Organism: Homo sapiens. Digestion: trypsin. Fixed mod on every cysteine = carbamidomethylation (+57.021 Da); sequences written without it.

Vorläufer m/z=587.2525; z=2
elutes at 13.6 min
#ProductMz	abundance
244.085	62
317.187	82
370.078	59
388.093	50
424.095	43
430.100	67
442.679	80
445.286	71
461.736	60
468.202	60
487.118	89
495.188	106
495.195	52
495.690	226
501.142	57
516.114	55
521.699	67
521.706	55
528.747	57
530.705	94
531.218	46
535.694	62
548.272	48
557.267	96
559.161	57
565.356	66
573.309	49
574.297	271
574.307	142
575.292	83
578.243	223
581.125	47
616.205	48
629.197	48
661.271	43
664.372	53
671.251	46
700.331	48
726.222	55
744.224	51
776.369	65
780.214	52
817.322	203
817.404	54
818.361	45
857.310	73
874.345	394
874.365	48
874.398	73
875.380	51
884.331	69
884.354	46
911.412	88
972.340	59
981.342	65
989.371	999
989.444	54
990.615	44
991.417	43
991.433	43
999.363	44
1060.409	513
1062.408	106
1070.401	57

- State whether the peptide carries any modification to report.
  Yes, namely phosphorylation on Y5.

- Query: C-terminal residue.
  Arginine, i.e. R.

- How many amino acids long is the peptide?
  Number of residues: 10.

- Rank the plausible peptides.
  - IADGY(+79.97)EQAAR (confidence 0.99)

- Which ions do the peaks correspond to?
  y3 (317.187) | y5 (574.297) | y6 (817.322) | y7 (874.345) | y8 (989.371) | y8++ (495.188) | y9 (1060.409) | y9++ (530.705) | b7 (857.310) | b9 (999.363) | y5-NH3 (557.267) | y8-NH3 (972.340) | y9-H2O++ (521.706) | precursor-H2O++ (578.243) | int GY(+79.97)E (430.100) | int ADGY(+79.97) (487.118)

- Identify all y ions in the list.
  y3, y5, y6, y7, y8 and y9.

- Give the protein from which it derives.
  T-complex protein 1 subunit epsilon (CCT5, P48643), residues 133 to 142.

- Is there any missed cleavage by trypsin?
  No missed sites.

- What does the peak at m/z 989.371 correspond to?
  The ion y8 gives the peak at m/z 989.371; it corresponds to the last 8 residues (DGYEQAAR), charge 1+.